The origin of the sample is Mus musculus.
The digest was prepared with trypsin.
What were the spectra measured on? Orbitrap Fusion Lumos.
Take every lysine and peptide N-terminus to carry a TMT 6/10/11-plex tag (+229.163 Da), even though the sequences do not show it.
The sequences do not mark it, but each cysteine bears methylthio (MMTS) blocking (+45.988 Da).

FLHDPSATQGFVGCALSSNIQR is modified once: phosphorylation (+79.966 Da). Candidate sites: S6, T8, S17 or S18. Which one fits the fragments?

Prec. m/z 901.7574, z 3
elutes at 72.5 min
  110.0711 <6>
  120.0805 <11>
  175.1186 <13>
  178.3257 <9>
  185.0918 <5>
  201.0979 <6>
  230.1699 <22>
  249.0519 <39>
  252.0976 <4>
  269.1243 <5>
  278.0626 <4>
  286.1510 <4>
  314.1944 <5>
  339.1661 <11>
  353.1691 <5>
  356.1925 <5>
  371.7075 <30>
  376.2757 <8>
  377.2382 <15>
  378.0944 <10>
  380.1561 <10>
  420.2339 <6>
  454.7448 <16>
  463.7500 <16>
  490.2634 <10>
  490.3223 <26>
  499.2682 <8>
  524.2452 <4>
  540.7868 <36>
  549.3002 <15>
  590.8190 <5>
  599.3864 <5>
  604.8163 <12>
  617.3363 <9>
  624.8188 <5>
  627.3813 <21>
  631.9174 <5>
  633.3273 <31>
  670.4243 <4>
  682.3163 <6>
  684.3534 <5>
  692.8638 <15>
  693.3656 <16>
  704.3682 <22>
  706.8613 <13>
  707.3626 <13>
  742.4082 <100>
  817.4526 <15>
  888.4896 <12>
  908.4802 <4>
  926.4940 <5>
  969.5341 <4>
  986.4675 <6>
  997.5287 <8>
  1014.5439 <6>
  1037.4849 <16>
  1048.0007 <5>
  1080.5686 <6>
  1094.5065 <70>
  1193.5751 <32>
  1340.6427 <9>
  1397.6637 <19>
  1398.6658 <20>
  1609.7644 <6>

So it is T8: FLHDPSAT[Phospho]QGFVGCALSSNIQR. Evidence: b6(2+) at 463.7500, b7(2+) at 499.2682 and b7 at 997.5287. Fits T8. Does not fit S6. Supporting ion data: y6 at 704.3682, y10 at 1094.5065 and y11 at 1193.5751. Fit: T8, not S17. y6 at 704.3682, y10 at 1094.5065 and y11 at 1193.5751: consistent with T8, not with S18.

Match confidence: 99%
Fragment assignments: 110.0711 -> imm. H, 120.0805 -> imm. F, 175.1186 -> y1, 185.0918 -> internal PS, 230.1699 -> intact tag, 278.0626 -> internal GCA, 286.1510 -> y2-NH3, 314.1944 -> b3(2+), 356.1925 -> internal NIQ, 371.7075 -> b4(2+), 377.2382 -> b1, 420.2339 -> b5(2+), 454.7448 -> b6-H2O(2+), 463.7500 -> b6(2+), 490.2634 -> b7-H2O(2+), 490.3223 -> b2, 499.2682 -> b7(2+), 540.7868 -> b8-H3PO4(2+), 599.3864 -> a3, 604.8163 -> b9-H3PO4(2+), 617.3363 -> y5, 627.3813 -> b3, 633.3273 -> b10-H3PO4(2+), 682.3163 -> b10(2+), 704.3682 -> y6, 706.8613 -> b11-H3PO4(2+), 707.3626 -> b11-H3PO4(2+) 13C, 742.4082 -> b4, 817.4526 -> y7, 888.4896 -> y8, 908.4802 -> b6-H2O, 926.4940 -> b6, 969.5341 -> a7, 997.5287 -> b7, 1037.4849 -> y9, 1080.5686 -> b8-H3PO4, 1094.5065 -> y10, 1193.5751 -> y11, 1340.6427 -> y12, 1397.6637 -> y13, 1398.6658 -> y13 13C, 1609.7644 -> b12